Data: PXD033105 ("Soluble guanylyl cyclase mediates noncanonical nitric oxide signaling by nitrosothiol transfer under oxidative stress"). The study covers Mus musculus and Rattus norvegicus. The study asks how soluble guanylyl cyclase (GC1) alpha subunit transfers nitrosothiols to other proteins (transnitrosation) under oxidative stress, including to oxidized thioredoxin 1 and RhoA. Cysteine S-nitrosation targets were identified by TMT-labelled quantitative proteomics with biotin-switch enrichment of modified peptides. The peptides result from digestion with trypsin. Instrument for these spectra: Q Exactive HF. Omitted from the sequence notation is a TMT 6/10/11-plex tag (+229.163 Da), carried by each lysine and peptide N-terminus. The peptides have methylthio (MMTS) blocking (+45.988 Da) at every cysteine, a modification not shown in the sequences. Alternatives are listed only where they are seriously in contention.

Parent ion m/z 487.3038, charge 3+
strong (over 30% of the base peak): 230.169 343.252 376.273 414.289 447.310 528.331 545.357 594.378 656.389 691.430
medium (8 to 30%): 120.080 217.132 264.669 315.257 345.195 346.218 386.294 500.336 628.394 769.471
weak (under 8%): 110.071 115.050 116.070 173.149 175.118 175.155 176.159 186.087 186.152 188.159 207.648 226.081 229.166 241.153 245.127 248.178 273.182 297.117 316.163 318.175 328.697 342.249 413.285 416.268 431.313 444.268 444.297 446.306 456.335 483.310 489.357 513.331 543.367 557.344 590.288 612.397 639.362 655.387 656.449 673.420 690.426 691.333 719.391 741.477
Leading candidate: LANQLPFAK
Estimated confidence: confident, 98%
Other contenders: nothing close
Precursor mass error: -4.7 ppm | Backbone bonds with an ion: 8 of 8 | Order not shown by the fragments: none
Fragment annotation: 120.080 is Imm-F | 186.087 is int(AN) | 217.132 is int(PF-CO) | 230.169 is whole tag | 245.127 is int(PF) | 315.257 is a1 | 316.163 is int(PFA) | 343.252 is b1 | 346.218 is y4^2 | 376.273 is y1 | 386.294 is a2 | 414.289 is b2 | 447.310 is y2 | 500.336 is a3 | 528.331 is b3 | 594.378 is y3 | 628.394 is a4 | 639.362 is b4-NH3 | 656.389 is b4 | 673.420 is y4-H2O | 691.430 is y4 | 741.477 is a5 | 769.471 is b5